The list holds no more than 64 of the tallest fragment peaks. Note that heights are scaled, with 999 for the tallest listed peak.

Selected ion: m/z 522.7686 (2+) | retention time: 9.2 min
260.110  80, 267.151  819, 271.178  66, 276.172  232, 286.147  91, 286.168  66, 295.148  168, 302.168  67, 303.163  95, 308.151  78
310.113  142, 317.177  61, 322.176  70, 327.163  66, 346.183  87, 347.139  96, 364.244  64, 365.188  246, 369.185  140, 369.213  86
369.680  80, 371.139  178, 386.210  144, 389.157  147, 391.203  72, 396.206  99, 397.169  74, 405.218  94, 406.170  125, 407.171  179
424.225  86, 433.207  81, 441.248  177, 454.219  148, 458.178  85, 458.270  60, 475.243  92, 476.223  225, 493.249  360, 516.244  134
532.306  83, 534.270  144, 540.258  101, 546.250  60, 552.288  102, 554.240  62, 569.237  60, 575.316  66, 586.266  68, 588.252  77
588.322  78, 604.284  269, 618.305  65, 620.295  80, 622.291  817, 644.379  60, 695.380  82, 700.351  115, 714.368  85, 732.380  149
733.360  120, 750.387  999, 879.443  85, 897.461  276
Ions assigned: 365.19 = y3 +MSK; 493.25 = y4 +Q; 622.29 = y5 +E; 750.39 = y6 +K; 897.46 = y7 +F; 295.15 = b2 +FF; 552.29 = b4 +KE; 475.24 = y4-H2O; 476.22 = y4-NH3; 604.28 = y5-H2O; 732.38 = y6-H2O; 733.36 = y6-NH3; 879.44 = y7-H2O; 534.27 = b4-H2O; 267.15 = a2; 260.11 = internal QM; 276.17 = internal FK; 386.21 = internal KEQ; 405.22 = internal FKE
Assignment: FFKEQMSK
Assignment confidence: near certain, 99%
Next best: -
Mods: none | Theoretical neutral mass: 1043.5110 Da | Error: +11.1 ppm | Bond coverage: 5 of 7 | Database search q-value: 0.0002 | Order not shown by the fragments: M6-K8

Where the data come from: The origin of the sample is Hordeum vulgare. Sample conditions: strain: Morex. Cleavage enzyme: trypsin. Data were collected on maXis.